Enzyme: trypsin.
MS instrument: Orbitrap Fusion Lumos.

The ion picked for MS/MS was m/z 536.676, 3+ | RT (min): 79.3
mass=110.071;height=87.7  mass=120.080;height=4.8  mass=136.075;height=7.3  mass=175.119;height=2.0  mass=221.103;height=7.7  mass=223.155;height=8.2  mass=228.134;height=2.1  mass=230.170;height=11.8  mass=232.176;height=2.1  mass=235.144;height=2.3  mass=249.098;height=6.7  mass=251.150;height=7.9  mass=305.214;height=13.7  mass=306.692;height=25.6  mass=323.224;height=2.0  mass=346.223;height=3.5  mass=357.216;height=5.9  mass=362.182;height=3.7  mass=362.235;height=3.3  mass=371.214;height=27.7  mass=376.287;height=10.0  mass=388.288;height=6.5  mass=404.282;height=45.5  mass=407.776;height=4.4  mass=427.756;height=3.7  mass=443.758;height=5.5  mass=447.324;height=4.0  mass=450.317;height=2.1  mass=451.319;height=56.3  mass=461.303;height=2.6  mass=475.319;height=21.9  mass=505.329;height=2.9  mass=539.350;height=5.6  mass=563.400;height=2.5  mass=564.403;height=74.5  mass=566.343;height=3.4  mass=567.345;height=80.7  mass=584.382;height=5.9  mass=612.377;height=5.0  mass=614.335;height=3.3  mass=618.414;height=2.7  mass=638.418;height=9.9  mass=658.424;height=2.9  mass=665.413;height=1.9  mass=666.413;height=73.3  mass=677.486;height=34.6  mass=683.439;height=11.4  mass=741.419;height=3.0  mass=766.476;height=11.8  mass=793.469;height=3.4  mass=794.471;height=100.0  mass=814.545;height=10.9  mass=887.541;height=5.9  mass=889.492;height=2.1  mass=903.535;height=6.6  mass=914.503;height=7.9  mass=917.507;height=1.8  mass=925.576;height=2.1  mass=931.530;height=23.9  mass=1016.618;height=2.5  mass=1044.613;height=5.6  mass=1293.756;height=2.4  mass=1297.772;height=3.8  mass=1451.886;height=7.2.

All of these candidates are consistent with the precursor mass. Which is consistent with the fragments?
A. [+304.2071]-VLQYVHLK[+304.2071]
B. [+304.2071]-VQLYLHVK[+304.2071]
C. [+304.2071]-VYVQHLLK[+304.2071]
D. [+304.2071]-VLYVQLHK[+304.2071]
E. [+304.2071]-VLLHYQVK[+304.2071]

C, peptide [+304.2071]-VYVQHLLK[+304.2071].

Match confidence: almost certain
Peaks accounted for:
451.32	y(1) +K[+304.2071]
564.40	y(2) +L
677.49	y(3) +L
814.55	y(4) +H
407.78	y(4)++
404.28	b(1) +[+304.2071]-V
567.35	b(2) +Y
666.41	b(3) +V
794.47	b(4) +Q
931.53	b(5) +H
1044.61	b(6) +L
925.58	y(5)-NH3
914.50	b(5)-NH3
376.29	a(1)
539.35	a(2)
638.42	a(3)
766.48	a(4)
903.54	a(5)
1016.62	a(6)
223.16	int. HL-CO
228.13	int. VQ
251.15	int. HL
110.07	immonium H
136.08	immonium Y
305.21	tag ion